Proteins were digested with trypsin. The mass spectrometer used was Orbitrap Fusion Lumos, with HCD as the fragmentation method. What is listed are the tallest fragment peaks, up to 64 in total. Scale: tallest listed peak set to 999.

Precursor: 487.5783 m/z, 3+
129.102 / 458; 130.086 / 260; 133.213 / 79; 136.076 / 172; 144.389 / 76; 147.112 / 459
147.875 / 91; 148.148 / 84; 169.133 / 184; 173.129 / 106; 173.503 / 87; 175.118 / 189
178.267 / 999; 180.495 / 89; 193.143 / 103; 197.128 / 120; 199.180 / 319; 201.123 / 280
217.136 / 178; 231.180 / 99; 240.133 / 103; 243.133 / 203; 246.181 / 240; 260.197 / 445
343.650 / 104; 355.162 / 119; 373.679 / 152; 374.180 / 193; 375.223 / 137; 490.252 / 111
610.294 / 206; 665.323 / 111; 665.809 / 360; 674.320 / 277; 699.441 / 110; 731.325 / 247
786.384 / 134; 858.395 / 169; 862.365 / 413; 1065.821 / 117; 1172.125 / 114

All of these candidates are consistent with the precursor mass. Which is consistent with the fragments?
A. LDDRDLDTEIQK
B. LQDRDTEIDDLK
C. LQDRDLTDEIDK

The answer is B.

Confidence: 99%
Interpreted peaks: 129.102 [y1-18]; 130.086 [y1-17]; 147.112 [y1]; 260.197 [y2]; 375.223 [y3]; 490.252 [y4]; 610.294 [y10^2]; 665.323 [y11-18^2]; 665.809 [y11-17^2]; 674.320 [y11^2]; 858.395 [b7]